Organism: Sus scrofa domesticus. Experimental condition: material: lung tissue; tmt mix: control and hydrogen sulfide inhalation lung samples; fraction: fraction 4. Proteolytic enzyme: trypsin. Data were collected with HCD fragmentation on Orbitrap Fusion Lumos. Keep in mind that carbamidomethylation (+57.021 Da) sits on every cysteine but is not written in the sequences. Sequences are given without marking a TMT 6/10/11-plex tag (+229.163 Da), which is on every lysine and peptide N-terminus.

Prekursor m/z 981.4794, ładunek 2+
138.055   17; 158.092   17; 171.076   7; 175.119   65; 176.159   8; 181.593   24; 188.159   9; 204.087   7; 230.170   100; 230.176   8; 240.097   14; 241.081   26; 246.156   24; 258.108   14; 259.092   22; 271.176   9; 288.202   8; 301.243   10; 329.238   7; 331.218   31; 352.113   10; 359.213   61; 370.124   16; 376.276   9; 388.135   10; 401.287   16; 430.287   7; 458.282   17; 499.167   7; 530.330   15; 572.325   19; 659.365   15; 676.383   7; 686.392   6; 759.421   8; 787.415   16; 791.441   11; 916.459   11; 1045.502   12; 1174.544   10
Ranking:
1. EVNSQEEEEEELLR: 0.99
PTMs: only the fixed ones | Mass error: +0.7 ppm | Share of listed intensity explained: 74% | Cleavages seen: 11 of 13 | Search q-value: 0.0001 | Measured neutral mass: 1960.944 Da | Residues whose order the peaks leave open: S4-Q5
Peak annotations: 175.12 y1+, 288.20 y2+, 401.29 y3+, 530.33 y4+, 359.21 b1+, 458.28 b2+, 572.33 b3+, 787.42 b5+, 916.46 b6+, 1045.50 b7+, 1174.54 b8+, 158.09 y1-NH3+, 271.18 y2-NH3+, 331.22 a1+, 430.29 a2+, 759.42 a5+, 240.10 internal QE-H2O, 241.08 internal EE-H2O, 258.11 internal QE, 259.09 internal EE, 370.12 internal EEE-H2O, 388.14 internal EEE, 230.17 intact tag